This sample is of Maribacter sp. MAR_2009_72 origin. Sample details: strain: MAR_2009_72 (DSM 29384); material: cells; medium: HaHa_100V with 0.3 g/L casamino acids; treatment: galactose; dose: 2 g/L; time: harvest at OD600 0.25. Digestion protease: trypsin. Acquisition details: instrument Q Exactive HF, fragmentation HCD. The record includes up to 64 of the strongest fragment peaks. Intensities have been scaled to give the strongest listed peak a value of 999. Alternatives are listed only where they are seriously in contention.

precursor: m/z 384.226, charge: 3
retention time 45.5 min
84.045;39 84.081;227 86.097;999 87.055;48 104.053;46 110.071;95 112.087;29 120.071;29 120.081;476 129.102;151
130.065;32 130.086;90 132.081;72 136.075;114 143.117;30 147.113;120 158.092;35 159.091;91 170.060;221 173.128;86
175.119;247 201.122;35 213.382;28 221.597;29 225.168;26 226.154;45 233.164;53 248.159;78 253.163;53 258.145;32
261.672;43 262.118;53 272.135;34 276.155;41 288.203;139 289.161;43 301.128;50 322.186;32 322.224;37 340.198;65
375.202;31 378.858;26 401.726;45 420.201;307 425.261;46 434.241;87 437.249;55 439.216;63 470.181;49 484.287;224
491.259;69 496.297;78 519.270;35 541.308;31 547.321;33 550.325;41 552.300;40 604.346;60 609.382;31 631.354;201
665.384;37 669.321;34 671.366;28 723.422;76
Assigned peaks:
| m/z | ion |
|---|---|
| 147.113 | y1 +K |
| 248.159 | y2 +T |
| 547.321 | y4 +LW |
| 434.241 | b4 |
| 491.259 | b5 +G |
| 604.346 | b6 +L |
| 129.102 | y1-H2O |
| 130.086 | y1-NH3 |
| 258.145 | int. SGL |
| 84.081 | immonium K-NH3 |
| 86.097 | immonium L/I |
| 120.081 | immonium F |
| 159.091 | immonium W |
First choice: KAFSGLLWTK 99%
Mods: none
Formula: C56H87N13O13
Cleavages seen: 5 of 9
Further peaks fit a co-eluting peptide: KPNPIIFNLALHR (4+, m/z 383.98): y1 175.119, b2 226.154, b3 340.198, y3 425.261, b4 437.249, y4 496.297, y5 609.382, y6 723.422